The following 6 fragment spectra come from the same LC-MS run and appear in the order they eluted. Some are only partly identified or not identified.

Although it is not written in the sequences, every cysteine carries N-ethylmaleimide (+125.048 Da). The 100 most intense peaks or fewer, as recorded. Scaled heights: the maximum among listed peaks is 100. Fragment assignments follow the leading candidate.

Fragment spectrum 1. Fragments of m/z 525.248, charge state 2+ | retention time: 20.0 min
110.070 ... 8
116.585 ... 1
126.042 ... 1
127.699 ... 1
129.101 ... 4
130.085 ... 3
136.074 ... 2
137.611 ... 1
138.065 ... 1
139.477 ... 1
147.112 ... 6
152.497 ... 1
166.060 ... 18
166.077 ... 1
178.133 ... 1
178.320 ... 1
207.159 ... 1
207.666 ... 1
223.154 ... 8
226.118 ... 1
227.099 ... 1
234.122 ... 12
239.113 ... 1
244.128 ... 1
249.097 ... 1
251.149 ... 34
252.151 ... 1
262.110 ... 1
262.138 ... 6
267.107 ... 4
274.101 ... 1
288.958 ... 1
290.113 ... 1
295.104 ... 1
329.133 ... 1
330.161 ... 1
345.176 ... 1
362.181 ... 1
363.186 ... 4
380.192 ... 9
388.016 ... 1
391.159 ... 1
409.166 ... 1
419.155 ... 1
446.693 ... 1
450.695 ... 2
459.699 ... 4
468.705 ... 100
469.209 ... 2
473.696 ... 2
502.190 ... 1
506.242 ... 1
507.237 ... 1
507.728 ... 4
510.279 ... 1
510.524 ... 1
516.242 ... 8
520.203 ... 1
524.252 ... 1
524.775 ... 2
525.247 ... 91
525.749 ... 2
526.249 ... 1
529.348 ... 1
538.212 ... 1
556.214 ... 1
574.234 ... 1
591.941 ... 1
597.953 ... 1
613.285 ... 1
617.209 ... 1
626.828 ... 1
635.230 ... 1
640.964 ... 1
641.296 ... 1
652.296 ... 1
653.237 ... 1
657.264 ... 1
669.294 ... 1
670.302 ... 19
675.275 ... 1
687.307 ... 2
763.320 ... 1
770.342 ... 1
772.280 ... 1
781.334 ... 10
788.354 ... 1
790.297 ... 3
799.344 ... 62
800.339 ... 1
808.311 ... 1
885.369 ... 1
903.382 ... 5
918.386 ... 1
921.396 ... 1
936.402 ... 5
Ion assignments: 147.112 (y1), 262.138 (y2), 363.186 (y3), 613.285 (y5), 670.302 (y6), 799.344 (y7), 936.402 (y8), 468.705 (y8(2+)), 251.149 (b2), 380.192 (b3), 687.307 (b6), 788.354 (b7), 903.382 (b8), 129.101 (y1-H2O), 130.085 (y1-NH3), 244.128 (y2-H2O), 345.176 (y3-H2O), 652.296 (y6-H2O), 781.334 (y7-H2O), 918.386 (y8-H2O), 459.699 (y8-H2O(2+)), 362.181 (b3-H2O), 669.294 (b6-H2O), 770.342 (b7-H2O), 885.369 (b8-H2O), 223.154 (a2), 516.242 (precursor-H2O(2+)), 525.247 (precursor(2+)), 239.113 (internal HE-CO), 249.097 (internal HE-H2O), 267.107 (internal HE), 274.101 (internal EGS), 110.070 (imm(H)), 136.074 (imm(Y)), 252.151 (b2 M+1), 469.209 (y8(2+) M+1), 525.749 (precursor(2+) M+1), 526.249 (precursor(2+) M+2)
Peptide call: IHEGSYTDK
Chance of being right: 0.99
Cleavages seen: 7 of 8 | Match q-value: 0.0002 | Observed mass: 1048.481 Da

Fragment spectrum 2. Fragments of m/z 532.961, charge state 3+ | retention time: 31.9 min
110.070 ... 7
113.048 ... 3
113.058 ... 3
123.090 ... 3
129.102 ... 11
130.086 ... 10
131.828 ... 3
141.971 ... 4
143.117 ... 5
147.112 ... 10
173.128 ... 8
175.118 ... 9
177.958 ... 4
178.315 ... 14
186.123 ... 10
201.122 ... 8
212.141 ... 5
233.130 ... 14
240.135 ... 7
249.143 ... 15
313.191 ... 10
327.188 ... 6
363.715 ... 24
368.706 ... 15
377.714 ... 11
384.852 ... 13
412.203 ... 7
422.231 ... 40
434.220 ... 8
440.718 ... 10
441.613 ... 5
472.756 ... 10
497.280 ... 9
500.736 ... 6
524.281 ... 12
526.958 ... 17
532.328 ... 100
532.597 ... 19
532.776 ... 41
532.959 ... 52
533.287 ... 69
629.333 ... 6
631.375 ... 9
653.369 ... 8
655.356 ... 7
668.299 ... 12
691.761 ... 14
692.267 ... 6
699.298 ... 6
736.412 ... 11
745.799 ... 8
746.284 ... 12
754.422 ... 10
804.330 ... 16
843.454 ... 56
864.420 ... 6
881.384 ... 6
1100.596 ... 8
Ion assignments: 147.112 (y1), 631.375 (y6), 843.454 (y8), 422.231 (y8(2+)), 472.756 (y9(2+)), 1100.596 (y11), 497.280 (b4), 249.143 (b4(2+)), 653.369 (b6), 327.188 (b6(2+)), 754.422 (b7), 377.714 (b7(2+)), 129.102 (y1-H2O), 130.086 (y1-NH3), 240.135 (b4-H2O(2+)), 736.412 (b7-H2O), 368.706 (b7-H2O(2+)), 526.958 (precursor-H2O(3+)), 532.959 (precursor(3+)), 173.128 (internal VT-CO), 201.122 (internal VT)
Peptide call: RKPDGVTPN(+0.98)GLNVTK
Chance of being right: 0.80
Observed mass: 1595.861 Da

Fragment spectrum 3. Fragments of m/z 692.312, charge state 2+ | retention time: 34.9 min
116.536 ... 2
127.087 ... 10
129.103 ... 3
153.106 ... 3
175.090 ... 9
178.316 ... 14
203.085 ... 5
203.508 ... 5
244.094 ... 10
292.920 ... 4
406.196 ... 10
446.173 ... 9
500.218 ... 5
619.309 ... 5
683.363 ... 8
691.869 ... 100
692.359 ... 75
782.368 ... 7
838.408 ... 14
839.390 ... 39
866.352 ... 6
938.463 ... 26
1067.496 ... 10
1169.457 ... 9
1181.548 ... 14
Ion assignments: 406.196 (y4), 619.309 (y6), 782.368 (y7), 839.390 (y8), 938.463 (y9), 1067.496 (y10), 1181.548 (y11), 203.085 (b2), 446.173 (b4), 129.103 (y1-H2O), 175.090 (a2), 244.094 (internal NE)
Peptide call: AMNEVGYNVN(+0.98)GSK
Chance of being right: 0.90
Cleavages seen: 7 of 12 | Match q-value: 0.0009 | Observed mass: 1382.609 Da

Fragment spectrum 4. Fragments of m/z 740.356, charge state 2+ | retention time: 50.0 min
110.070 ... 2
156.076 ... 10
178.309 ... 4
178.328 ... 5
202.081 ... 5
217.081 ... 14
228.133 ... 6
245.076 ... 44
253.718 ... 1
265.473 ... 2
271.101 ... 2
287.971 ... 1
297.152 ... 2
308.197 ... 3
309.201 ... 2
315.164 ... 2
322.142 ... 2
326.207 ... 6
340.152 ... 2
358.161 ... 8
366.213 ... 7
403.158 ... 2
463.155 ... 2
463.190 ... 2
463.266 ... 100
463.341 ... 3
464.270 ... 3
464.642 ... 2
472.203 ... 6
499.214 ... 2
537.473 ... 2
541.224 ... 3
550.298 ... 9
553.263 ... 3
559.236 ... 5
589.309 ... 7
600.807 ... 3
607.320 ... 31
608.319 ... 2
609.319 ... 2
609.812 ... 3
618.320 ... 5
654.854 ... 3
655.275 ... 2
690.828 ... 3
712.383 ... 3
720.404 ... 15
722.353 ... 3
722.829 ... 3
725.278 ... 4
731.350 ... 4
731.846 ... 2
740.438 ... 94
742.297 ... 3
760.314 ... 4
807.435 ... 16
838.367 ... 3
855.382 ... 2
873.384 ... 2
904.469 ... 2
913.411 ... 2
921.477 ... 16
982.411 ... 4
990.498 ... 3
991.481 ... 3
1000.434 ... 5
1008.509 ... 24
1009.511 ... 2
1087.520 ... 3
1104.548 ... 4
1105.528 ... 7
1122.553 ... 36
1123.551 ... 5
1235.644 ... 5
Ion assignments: 156.076 (y1), 366.213 (y3), 463.266 (y4), 550.298 (y5), 607.320 (y6), 720.404 (y7), 807.435 (y8), 921.477 (y9), 1008.509 (y10), 1122.553 (y11), 1235.644 (y12), 618.320 (y12(2+)), 245.076 (b2), 358.161 (b3), 472.203 (b4), 559.236 (b5), 760.314 (b7), 589.309 (y6-H2O), 990.498 (y10-H2O), 991.481 (y10-NH3), 1104.548 (y11-H2O), 1105.528 (y11-NH3), 553.263 (y11-NH3(2+)), 609.319 (y12-H2O(2+)), 609.812 (y12-NH3(2+)), 340.152 (b3-H2O), 541.224 (b5-H2O), 742.297 (b7-H2O), 855.382 (b8-H2O), 217.081 (a2), 731.350 (precursor-H2O(2+)), 202.081 (internal NS), 228.133 (internal IN), 308.197 (internal PPL), 315.164 (internal INS), 403.158 (internal NSNS), 110.070 (imm(H)), 464.270 (y4 M+1), 608.319 (y6 M+1), 731.846 (precursor-H2O(2+) M+1), 1009.511 (y10 M+1), 1123.551 (y11 M+1)
Peptide call: DEINSNSLGSPPLH
Chance of being right: 0.99
Cleavages seen: 11 of 13 | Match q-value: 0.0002 | Observed mass: 1478.697 Da

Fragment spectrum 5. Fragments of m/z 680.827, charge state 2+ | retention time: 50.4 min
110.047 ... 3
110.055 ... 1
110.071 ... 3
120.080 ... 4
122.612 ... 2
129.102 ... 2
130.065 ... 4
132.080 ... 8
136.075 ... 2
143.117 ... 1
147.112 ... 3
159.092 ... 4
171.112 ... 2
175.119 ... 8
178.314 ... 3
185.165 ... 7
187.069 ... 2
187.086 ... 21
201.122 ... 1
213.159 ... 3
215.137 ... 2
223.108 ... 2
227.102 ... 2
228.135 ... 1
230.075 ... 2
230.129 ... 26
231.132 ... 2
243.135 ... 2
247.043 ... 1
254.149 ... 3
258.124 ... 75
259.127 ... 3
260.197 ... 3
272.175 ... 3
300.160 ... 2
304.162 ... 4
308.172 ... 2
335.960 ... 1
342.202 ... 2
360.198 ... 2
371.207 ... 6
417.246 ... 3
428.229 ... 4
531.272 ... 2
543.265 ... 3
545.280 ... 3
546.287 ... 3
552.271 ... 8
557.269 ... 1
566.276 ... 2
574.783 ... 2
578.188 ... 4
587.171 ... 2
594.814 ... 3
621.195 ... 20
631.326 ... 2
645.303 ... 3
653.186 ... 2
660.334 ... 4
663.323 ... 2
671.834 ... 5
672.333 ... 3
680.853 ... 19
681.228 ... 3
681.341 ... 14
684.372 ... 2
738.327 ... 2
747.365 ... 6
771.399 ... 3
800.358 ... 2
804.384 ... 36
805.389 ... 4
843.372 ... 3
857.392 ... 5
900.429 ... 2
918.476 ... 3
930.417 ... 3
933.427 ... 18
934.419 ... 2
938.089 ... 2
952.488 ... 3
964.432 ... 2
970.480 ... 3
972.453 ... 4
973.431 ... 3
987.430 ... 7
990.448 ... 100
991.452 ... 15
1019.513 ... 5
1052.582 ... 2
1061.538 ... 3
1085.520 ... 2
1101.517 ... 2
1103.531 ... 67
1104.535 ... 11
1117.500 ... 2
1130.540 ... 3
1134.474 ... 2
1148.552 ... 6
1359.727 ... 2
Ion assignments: 175.119 (y1), 304.162 (y2), 417.246 (y3), 546.287 (y4), 660.334 (y5), 747.365 (y6), 804.384 (y7), 933.427 (y8), 990.448 (y9), 1103.531 (y10), 552.271 (y10(2+)), 645.303 (y11(2+)), 258.124 (b2), 371.207 (b3), 428.229 (b4), 557.269 (b5), 973.431 (y9-NH3), 1085.520 (y10-H2O), 543.265 (y10-H2O(2+)), 230.129 (a2), 143.117 (internal LG-CO), 171.112 (internal LG), 187.069 (internal GE), 215.137 (internal EL-CO), 243.135 (internal EL), 159.092 (imm(W)), 231.132 (a2 M+1), 259.127 (b2 M+1), 805.389 (y7 M+1), 991.452 (y9 M+1), 1104.535 (y10 M+1)
Peptide call: AWLGEGSNELER
Chance of being right: 0.99
Cleavages seen: 11 of 11 | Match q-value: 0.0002 | Observed mass: 1359.639 Da

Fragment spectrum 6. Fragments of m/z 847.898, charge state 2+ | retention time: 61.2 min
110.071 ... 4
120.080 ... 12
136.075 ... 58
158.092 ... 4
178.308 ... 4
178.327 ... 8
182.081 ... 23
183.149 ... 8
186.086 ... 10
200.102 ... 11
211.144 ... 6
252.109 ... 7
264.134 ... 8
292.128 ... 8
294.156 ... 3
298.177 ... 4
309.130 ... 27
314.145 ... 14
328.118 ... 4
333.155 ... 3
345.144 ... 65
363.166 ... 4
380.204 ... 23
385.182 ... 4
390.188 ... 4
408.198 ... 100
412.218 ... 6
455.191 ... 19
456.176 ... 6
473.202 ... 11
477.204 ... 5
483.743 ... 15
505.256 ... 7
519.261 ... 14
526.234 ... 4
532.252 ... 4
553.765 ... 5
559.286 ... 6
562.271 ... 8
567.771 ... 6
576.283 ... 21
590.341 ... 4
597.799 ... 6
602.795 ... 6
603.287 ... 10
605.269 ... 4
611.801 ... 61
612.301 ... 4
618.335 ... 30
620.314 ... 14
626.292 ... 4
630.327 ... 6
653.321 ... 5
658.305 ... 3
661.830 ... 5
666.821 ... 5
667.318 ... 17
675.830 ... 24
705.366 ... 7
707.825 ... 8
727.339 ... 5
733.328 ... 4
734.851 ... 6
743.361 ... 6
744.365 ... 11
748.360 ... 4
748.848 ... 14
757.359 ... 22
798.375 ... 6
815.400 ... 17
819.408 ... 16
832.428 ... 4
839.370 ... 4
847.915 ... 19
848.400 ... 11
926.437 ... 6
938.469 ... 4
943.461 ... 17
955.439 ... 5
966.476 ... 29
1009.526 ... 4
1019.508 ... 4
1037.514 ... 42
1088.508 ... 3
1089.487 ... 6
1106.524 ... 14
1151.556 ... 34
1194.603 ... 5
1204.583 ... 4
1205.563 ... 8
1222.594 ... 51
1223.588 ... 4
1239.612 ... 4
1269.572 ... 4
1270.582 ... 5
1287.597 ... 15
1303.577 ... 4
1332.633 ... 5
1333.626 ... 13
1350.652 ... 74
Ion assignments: 182.081 (y1), 345.144 (y2), 473.202 (y3), 1287.597 (y11), 252.109 (b3), 309.130 (b4), 408.198 (b5), 505.256 (b6), 618.335 (b7), 705.366 (b8), 819.408 (b9), 966.476 (b10), 483.743 (b10(2+)), 1037.514 (b11), 519.261 (b11(2+)), 1151.556 (b12), 576.283 (b12(2+)), 1222.594 (b13), 611.801 (b13(2+)), 1350.652 (b14), 675.830 (b14(2+)), 757.359 (b15(2+)), 455.191 (y3-H2O), 456.176 (y3-NH3), 1270.582 (y11-NH3), 390.188 (b5-H2O), 1019.508 (b11-H2O), 567.771 (b12-NH3(2+)), 1204.583 (b13-H2O), 1205.563 (b13-NH3), 602.795 (b13-H2O(2+)), 603.287 (b13-NH3(2+)), 1332.633 (b14-H2O), 1333.626 (b14-NH3), 666.821 (b14-H2O(2+)), 667.318 (b14-NH3(2+)), 748.360 (b15-H2O(2+)), 748.848 (b15-NH3(2+)), 380.204 (a5), 590.341 (a7), 1009.526 (a11), 1194.603 (a13), 158.092 (internal AN-CO), 183.149 (internal PI-CO), 186.086 (internal AN), 200.102 (internal AQ), 211.144 (internal PI), 264.134 (internal QY-CO), 292.128 (internal QY), 294.156 (internal HGV), 298.177 (internal PIS), 314.145 (internal NAQ), 333.155 (internal NFA), 363.166 (internal AQY), 385.182 (internal ANAQ), 412.218 (internal PISN), 477.204 (internal NAQY), 559.286 (internal PISNF), 630.327 (internal PISNFA), 110.071 (imm(H)), 120.080 (imm(F)), 136.075 (imm(Y)), 612.301 (b13(2+) M+1), 1223.588 (b13 M+1)
Peptide call: GGHGVPISNFANAQYY
Chance of being right: 0.99
Cleavages seen: 13 of 15 | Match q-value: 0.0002 | Observed mass: 1693.781 Da

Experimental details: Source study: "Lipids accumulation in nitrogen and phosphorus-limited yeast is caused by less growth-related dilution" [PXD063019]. The study's record names Yarrowia lipolytica and Rhodotorula toruloides. Experimental condition: strain: IFO0880; material: cells; method: label-free data-dependent acquisition, Orbitrap Fusion Lumos. Proteolysis: trypsin. For these spectra the fragmentation method was HCD.